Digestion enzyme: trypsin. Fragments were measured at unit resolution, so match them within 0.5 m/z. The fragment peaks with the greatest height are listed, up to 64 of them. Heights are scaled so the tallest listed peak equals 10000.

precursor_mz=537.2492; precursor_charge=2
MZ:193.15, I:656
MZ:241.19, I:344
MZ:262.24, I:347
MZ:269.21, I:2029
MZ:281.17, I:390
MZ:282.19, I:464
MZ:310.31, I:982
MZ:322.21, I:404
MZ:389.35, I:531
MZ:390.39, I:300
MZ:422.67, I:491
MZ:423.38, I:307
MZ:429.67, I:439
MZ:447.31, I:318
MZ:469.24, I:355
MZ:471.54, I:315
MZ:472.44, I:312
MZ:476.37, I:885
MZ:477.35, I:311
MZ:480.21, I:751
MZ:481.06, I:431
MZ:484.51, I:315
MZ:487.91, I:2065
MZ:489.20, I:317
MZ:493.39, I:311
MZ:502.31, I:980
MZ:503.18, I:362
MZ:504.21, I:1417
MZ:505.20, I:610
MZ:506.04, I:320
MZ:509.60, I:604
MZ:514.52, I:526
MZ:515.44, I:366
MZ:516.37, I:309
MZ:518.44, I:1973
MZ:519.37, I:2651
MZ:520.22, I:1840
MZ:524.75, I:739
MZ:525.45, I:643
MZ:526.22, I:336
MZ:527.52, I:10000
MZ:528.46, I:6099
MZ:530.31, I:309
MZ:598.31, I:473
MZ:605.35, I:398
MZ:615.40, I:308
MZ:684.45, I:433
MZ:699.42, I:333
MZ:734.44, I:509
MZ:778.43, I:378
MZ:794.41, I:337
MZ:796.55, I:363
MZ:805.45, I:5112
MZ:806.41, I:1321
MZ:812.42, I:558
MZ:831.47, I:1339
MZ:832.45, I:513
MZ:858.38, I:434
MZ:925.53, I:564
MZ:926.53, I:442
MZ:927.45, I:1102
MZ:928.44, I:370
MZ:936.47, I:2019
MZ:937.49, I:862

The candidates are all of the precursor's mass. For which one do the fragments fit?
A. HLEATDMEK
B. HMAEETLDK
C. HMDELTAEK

Final answer: B, HMAEETLDK.

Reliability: 99%
Explained peaks:
m/z 241.19: a2
m/z 262.24: y2
m/z 269.21: b2
m/z 322.21: b3-H2O
m/z 469.24: b4
m/z 476.37: y4
m/z 477.35: y4 13C
m/z 598.31: b5
m/z 605.35: y5
m/z 699.42: b6
m/z 734.44: y6
m/z 794.41: b7-H2O
m/z 805.45: y7
m/z 806.41: y7 13C
m/z 812.42: b7
m/z 927.45: b8
m/z 928.44: b8 13C
m/z 936.47: y8
m/z 937.49: y8 13C